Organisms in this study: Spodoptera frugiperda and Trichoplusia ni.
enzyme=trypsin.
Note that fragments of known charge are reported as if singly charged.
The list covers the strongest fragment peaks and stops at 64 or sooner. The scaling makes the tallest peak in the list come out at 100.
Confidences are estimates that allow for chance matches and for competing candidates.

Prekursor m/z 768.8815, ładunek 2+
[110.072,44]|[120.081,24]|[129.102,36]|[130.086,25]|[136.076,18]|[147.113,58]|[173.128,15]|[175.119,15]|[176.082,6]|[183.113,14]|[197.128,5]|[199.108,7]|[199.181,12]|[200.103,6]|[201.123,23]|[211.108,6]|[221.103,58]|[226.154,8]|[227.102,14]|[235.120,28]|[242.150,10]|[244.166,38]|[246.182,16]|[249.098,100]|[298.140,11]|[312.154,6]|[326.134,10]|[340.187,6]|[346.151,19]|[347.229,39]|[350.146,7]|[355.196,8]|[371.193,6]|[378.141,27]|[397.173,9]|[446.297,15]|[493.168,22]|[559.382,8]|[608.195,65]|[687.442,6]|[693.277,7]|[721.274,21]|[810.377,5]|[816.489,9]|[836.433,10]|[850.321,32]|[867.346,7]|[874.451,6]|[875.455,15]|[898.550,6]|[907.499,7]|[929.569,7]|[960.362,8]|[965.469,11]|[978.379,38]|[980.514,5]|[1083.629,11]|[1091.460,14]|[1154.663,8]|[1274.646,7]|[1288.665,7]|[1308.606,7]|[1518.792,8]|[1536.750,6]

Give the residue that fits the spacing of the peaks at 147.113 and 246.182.
The two peaks differ by 99.069; this matches valine (V), residue mass 99.068.

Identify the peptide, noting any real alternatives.
(pyro)-QHEDDLEQLVTVK (high, 99%)

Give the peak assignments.
- Imm-H, 110.072
- y1-H2O, 129.102
- y1-NH3, 130.086
- y1, 147.113
- int. VT-CO, 173.128
- int. VT-H2O, 183.113
- int. VT, 201.123
- a2, 221.103
- int. QL, 242.150
- y2, 246.182
- b2, 249.098
- y3, 347.229
- a3, 350.146
- int. LEQ, 371.193
- b3, 378.141
- y4, 446.297
- b4, 493.168
- y5, 559.382
- b5, 608.195
- y6, 687.442
- b6, 721.274
- y7, 816.489
- b7, 850.321
- y8, 929.569
- b8-H2O, 960.362
- b8, 978.379
- b9, 1091.460
- y11, 1288.665
- p, 1536.750

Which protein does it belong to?
Unconventional myosin-XVIIIa isoform X1 (LOC118274585, A0A9R0EVQ0, Spodoptera frugiperda), residues 1554 to 1566 (other genes whose proteins hold it: 1).

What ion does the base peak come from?
m/z 249.098 is assigned as b2, that is, the first 2 residues (QH), charge 1+.

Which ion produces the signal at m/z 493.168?
That's b4 at m/z 493.168, in other words the first 4 residues (QHED), charge 1+.